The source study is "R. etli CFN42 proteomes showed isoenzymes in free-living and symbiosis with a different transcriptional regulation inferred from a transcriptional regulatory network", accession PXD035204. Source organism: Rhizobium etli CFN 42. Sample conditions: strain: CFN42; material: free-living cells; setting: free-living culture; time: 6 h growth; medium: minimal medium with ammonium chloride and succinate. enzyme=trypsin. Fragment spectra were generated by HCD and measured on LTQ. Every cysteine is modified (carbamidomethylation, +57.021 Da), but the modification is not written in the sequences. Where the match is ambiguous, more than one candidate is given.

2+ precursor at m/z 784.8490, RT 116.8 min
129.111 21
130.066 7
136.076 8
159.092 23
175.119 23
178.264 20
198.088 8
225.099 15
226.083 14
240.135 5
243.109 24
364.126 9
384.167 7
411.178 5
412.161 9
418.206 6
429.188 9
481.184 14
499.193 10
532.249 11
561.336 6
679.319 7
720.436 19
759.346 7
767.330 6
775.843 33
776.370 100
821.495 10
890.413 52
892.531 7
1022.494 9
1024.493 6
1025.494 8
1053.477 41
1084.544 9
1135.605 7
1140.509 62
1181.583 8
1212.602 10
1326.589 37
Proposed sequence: QNWSYNPFNQDR (secure, 99%)
Modifications: none; Mass error: +1.9 ppm; Matched intensity: 72%; Backbone bonds with an ion: 9 of 11; Species: Rhizobium etli
Annotated peaks:
ion	m/z
imm. Y	136.076
imm. W	159.092
y1	175.119
b2-H2O	225.099
b2-NH3	226.083
b2	243.109
b3-H2O	411.178
b3-NH3	412.161
y3	418.206
b3	429.188
b4-NH3	499.193
y4	532.249
y5	679.319
y6-NH3	759.346
p-H2O²⁺	775.843
y6	776.370
y7	890.413
y8	1053.477
y9	1140.509
y10	1326.589